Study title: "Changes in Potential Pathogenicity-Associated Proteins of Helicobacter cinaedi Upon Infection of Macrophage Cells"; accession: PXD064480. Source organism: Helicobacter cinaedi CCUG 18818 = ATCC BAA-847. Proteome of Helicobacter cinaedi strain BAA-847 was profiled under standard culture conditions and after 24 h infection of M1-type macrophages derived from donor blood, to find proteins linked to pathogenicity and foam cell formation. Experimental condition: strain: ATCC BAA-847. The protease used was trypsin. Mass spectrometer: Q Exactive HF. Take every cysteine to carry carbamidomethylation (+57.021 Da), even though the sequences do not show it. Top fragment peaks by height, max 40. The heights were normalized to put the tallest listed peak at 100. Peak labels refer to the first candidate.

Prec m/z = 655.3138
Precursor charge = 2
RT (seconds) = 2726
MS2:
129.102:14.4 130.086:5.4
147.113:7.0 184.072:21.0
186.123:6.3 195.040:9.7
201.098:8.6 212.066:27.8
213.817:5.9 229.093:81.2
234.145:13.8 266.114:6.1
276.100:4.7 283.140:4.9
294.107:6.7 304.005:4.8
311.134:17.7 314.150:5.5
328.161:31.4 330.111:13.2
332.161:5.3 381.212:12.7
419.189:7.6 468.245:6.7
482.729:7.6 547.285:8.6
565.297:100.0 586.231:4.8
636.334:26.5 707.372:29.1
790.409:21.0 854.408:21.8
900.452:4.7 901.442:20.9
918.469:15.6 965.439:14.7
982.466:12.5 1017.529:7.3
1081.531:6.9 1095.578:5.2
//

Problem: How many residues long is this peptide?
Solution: Number of residues: 12.

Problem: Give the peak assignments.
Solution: 147.113 = y1+ | 234.145 = y2+ | 381.212 = y3+ | 468.245 = y4+ | 565.297 = y5+ | 636.334 = y6+ | 707.372 = y7+ | 854.408 = y8+ | 982.466 = y9+ | 1081.531 = y10+ | 229.093 = b2+ | 328.161 = b3+ | 129.102 = y1-H2O+ | 130.086 = y1-NH3+ | 547.285 = y5-H2O+ | 790.409 = y8-CH4SO+ | 419.189 = y8-NH3++ | 918.469 = y9-CH4SO+ | 965.439 = y9-NH3+ | 482.729 = y9-H2O++ | 1017.529 = y10-CH4SO+ | 212.066 = b2-NH3+ | 311.134 = b3-NH3+ | 586.231 = b5-NH3+ | 201.098 = a2+ | 276.100 = internal QM[+15.9949] | 314.150 = internal PSF-H2O | 332.161 = internal PSF

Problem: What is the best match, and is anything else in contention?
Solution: NNVQM[+15.9949]AAPSFSK 0.99

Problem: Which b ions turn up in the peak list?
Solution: b2 and b3.

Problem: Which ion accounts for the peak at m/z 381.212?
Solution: That's y3+ at m/z 381.212, in other words the last 3 residues (FSK), charge 1+.

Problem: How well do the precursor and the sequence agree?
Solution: The calculated m/z equals 655.3139; accordingly, the error equals -0.1 ppm.

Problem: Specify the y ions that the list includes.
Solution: y1, y2, y3, y4, y5, y6, y7, y8, y9 and y10.